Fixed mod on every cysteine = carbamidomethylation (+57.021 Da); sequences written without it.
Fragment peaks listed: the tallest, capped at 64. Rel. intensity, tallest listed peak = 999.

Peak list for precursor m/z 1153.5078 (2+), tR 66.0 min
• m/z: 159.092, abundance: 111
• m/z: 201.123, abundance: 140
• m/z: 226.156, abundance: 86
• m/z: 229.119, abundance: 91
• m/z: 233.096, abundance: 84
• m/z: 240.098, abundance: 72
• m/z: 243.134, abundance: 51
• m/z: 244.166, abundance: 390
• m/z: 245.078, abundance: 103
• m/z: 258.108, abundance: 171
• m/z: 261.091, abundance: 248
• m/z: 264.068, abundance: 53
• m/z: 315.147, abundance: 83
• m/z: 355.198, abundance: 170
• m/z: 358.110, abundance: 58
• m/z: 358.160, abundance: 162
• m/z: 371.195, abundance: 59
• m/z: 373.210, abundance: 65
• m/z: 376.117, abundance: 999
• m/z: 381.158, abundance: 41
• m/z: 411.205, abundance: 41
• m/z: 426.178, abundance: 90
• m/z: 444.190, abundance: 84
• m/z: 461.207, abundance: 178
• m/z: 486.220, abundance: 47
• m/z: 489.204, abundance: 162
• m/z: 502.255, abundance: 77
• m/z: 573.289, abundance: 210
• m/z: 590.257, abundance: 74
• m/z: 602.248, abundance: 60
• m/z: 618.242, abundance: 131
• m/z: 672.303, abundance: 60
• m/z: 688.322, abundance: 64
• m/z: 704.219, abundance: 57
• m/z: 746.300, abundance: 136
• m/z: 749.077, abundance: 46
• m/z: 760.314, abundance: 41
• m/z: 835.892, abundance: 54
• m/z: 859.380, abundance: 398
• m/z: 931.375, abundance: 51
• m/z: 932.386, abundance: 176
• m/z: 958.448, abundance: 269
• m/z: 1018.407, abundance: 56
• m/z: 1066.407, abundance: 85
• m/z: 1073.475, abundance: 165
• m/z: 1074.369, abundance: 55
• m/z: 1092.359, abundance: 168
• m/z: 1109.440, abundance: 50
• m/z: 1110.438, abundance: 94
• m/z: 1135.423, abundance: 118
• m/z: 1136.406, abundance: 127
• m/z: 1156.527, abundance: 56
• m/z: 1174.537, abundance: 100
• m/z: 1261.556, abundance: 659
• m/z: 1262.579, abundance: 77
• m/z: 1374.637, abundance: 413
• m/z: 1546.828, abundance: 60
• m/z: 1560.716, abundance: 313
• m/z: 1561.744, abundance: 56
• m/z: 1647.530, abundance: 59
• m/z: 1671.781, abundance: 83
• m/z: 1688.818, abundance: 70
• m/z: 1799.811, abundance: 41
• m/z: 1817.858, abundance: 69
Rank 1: MEDIEQWLSTDVGNDAEEPK
Match confidence: confident
Close rivals: n/a
Formula: C97H148N24O39S | Intensity explained: 80% | Cleavages seen: 16 of 19 | Protein match: Target of Myb1 membrane trafficking protein (TOM1, O60784) | Residues: 417-436 | Taxon: Homo sapiens | Stretches of unproven order: M1-E2, G13-N14, P19-K20
Fragment matches: 159.092 [immonium W]; 201.123 [LS internal]; 226.156 [y2-H2O]; 229.119 [DI internal]; 233.096 [a2]; 240.098 [EQ-H2O internal]; 243.134 [IE internal]; 244.166 [y2]; 245.078 [ED internal]; 258.108 [EQ internal]; 261.091 [b2]; 315.147 [QW internal]; 355.198 [y3-H2O]; 358.110 [b3-H2O]; 358.160 [EDI internal]; 371.195 [IEQ internal]; 373.210 [y3]; 376.117 [b3]; 426.178 [EQW-H2O internal]; 444.190 [EQW internal]; 461.207 [a4]; 486.220 [DIEQ internal]; 489.204 [b4]; 502.255 [y4]; 573.289 [y5]; 618.242 [b5]; 688.322 [y6]; 746.300 [b6]; 835.892 [y15-H2O++]; 859.380 [y8]; 932.386 [b7]; 958.448 [y9]; 1073.475 [y10]; 1156.527 [y11-H2O]; 1174.537 [y11]; 1261.556 [y12]; 1374.637 [y13]; 1560.716 [y14]; 1799.811 [y16-H2O]

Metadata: The sample analysed here came from Homo sapiens. The sample: clinical group: histologically normal; time: adult; material: monocytes; extract: basic reversed-phase peptide fractionation; method: basic reversed-phase fractionation, LTQ Orbitrap Elite; fraction: 17. Peptides were fragmented with HCD.